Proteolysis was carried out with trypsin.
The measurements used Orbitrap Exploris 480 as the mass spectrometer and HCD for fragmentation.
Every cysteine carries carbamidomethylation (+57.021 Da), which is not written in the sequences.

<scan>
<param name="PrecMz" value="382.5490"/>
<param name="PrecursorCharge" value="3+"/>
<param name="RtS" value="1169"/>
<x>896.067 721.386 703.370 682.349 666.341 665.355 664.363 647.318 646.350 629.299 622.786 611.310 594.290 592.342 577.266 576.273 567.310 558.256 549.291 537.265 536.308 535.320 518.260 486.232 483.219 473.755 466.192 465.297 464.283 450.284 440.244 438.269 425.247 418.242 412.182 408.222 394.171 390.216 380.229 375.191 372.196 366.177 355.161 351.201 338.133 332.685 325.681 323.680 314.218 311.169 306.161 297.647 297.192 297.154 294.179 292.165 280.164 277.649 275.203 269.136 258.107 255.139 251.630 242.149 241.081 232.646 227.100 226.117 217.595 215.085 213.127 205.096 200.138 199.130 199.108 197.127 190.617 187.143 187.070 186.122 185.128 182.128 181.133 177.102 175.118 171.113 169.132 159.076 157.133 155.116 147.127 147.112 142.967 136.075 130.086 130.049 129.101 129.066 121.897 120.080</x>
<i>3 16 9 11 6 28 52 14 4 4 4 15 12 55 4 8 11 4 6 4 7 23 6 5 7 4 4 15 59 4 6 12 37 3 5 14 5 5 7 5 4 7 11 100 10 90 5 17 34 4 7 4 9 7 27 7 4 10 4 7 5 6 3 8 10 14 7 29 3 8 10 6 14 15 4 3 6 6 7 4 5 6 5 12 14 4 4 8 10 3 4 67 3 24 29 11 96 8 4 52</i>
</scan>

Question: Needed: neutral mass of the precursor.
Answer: Computed: 1144.625 Da. Method: (m/z − 1.00728) × 3.

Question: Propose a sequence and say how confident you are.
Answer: KAPQEGAIGFK
Match confidence: near certain, 99%
Other possibilities: nothing close

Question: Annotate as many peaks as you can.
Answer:
  120.080 imm. F
  129.066 internal GA
  129.101 y1-H2O
  130.086 y1-NH3
  147.112 y1
  157.133 internal AI-CO
  159.076 internal EG-CO
  171.113 internal IG
  177.102 internal GF-CO
  182.128 b2-H2O
  185.128 internal AI
  187.070 internal EG
  200.138 b2
  205.096 internal GF
  213.127 b4^2
  226.117 internal PQ
  232.646 y4^2
  242.149 internal GAI
  258.107 internal QE
  269.136 b5-NH3^2
  277.649 b5^2
  280.164 b3-NH3
  294.179 y2
  297.154 b6-H2O^2
  297.192 b3
  297.647 b6-NH3^2
  306.161 b6^2
  351.201 y3
  355.161 internal PQE
  408.222 b4-NH3
  412.182 internal PQEG
  425.247 b4
  464.283 y4
  473.755 y9^2
  483.219 internal PQEGA
  535.320 y5
  537.265 b5-NH3
  592.342 y6
  594.290 b6-NH3
  611.310 b6
  682.349 b7
  703.370 y7-H2O
  721.386 y7

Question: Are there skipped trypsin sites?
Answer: 1 altogether: after K1.